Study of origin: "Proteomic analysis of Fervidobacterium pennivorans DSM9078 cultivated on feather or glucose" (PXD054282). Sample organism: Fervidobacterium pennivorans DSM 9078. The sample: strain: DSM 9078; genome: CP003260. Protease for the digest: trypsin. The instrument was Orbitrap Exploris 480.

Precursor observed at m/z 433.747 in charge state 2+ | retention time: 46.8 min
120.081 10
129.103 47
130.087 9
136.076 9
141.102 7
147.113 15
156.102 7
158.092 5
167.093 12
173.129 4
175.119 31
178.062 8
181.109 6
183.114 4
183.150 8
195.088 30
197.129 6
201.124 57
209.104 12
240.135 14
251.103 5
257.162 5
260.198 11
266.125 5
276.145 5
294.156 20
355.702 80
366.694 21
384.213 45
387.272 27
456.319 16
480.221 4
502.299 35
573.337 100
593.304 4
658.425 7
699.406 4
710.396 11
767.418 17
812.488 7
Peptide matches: {"VGHADIVR": 0.99}
Matched intensity: 68%; Backbone bonds with an ion: 7 of 7; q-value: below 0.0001; From protein: Transcriptional regulator with HTH domain and aminotransferase domain (Ferpe_0343, H9UAE1); Residues: 258-265; Organism: Fervidobacterium pennivorans; Specificity: one end was not made by the enzyme
Identified fragments: 129.103 a2, 158.092 y1-17, 167.093 internal GH-28, 175.119 y1, 181.109 internal HA-28, 195.088 internal GH, 209.104 internal HA, 257.162 y2-17, 266.125 internal GHA, 276.145 b3-18, 294.156 b3, 355.702 y6^2, 384.213 y7^2, 387.272 y3, 480.221 b5, 502.299 y4, 573.337 y5, 593.304 b6, 710.396 y6, 767.418 y7